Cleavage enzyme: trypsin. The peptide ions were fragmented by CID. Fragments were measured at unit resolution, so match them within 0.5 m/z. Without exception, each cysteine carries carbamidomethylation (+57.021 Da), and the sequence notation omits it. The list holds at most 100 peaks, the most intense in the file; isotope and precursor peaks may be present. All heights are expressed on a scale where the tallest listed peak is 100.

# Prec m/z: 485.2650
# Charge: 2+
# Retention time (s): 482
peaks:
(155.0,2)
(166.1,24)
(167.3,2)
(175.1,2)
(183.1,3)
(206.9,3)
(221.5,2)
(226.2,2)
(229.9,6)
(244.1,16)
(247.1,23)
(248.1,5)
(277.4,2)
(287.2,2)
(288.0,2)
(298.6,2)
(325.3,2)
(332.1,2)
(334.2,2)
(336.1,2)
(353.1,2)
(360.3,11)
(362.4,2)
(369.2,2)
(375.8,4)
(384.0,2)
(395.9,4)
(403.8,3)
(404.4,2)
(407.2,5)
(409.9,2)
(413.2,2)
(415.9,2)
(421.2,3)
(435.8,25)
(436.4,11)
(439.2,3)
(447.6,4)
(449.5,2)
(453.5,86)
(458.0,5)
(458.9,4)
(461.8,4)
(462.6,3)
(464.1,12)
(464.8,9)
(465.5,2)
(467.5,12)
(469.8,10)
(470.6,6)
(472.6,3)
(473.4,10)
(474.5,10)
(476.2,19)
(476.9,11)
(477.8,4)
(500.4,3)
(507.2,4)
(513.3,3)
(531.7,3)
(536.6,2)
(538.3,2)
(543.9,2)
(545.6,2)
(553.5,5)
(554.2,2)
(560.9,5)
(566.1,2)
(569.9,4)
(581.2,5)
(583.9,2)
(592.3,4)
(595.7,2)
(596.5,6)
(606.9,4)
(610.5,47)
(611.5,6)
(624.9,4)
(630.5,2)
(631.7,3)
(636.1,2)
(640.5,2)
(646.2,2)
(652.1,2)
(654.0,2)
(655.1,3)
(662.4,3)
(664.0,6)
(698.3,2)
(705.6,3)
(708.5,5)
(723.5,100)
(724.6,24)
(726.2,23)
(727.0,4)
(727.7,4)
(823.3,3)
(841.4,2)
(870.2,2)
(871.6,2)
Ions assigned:
244.1,y2
610.5,y6
723.5,y7
435.8,y8++
247.1,b2
360.3,b3
726.2,b7
823.3,b8
592.3,y6-H2O
476.2,parent-H2O++
611.5,y6 isotope
724.6,y7 isotope
727.0,b7 isotope
Interpretation: VM(ox)LGATHPK
Probability correct: 0.98
Chemical formula: C42H72N12O12S
Theoretical neutral mass: 968.5113 Da
Precursor error: +4.2 ppm
Share of listed intensity explained: 42%
Bond coverage: 5 of 8
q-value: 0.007
Order taken from the database: G4-H7